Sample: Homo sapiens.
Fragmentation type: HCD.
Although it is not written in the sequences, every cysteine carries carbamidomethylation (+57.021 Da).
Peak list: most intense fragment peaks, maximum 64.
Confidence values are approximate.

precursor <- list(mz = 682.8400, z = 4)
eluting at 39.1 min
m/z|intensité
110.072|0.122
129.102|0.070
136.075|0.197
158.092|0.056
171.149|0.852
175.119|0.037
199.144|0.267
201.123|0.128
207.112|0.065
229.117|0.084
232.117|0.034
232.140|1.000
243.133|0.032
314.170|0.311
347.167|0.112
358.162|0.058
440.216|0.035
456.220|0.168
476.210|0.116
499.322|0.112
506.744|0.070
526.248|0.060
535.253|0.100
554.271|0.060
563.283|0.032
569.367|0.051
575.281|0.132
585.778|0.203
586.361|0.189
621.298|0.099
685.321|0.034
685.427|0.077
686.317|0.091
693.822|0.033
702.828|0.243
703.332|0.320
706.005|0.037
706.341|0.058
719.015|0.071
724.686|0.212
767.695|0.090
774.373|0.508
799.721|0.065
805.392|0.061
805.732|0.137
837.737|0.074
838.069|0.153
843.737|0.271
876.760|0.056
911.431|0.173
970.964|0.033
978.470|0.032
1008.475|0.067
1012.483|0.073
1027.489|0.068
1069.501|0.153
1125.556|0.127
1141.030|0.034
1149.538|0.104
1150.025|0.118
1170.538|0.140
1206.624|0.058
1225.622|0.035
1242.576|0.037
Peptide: TNTPVVVREGATVYATGTHAQVEDGR
Confidence: probable, 90%
Runners-up: -
Mods: none | Formula: C115H186N36O41 | Monoisotopic mass: 2727.3576 Da | Mass error: -9.8 ppm | Intensity explained: 64%
Peaks accounted for:
110.072: Imm-H
136.075: Imm-Y
158.092: y1-NH3
171.149: int. VV-CO
175.119: y1
199.144: int. VV
201.123: int. TV
229.117: int. VE
232.140: y2
347.167: y3
456.220: y8^2
476.210: y4
506.744: y9^2
526.248: y10-H2O^2
535.253: y10^2
575.281: y5
585.778: y11^2
621.298: y12^2
685.321: y6-H2O
693.822: y13-H2O^2
702.828: y13^2
703.332: y6
774.373: y7
911.431: y8
1012.483: y9
1069.501: y10
1170.538: y11
1206.624: y23^2